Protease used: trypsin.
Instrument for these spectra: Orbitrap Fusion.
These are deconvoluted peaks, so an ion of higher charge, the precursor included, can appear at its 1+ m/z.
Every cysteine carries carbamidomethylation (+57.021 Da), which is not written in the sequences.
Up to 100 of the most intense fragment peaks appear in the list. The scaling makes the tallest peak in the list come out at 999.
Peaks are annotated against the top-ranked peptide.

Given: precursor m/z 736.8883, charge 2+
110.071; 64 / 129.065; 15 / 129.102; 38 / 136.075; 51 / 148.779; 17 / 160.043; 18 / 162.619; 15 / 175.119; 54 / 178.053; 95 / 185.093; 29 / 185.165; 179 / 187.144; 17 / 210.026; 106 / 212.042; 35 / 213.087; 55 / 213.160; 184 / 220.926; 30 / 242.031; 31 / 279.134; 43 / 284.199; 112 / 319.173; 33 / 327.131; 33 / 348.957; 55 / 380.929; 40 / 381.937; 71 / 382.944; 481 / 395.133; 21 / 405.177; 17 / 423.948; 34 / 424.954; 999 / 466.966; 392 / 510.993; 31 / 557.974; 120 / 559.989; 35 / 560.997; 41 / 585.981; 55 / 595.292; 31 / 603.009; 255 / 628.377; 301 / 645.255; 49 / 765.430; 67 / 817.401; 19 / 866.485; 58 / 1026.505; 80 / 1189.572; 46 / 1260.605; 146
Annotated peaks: {"110.07": "Imm-H", "136.08": "Imm-Y", "175.12": "y1", "185.17": "a2", "213.16": "b2", "284.20": "b3", "319.17": "y3", "595.29": "y10^2", "628.38": "y6", "765.43": "y7", "866.49": "y8", "1026.51": "y9", "1189.57": "y10", "1260.61": "y11"}
Candidates:
1. VIAYCTHPVLSGR, confident, 99%
Modifications: only the fixed ones | Molecular formula: C65H105N19O18S | Mass error: +1.0 ppm | Neutral mass: 1471.762 Da | Residues whose order the peaks leave open: V1-I2, P8-L10, S11-G12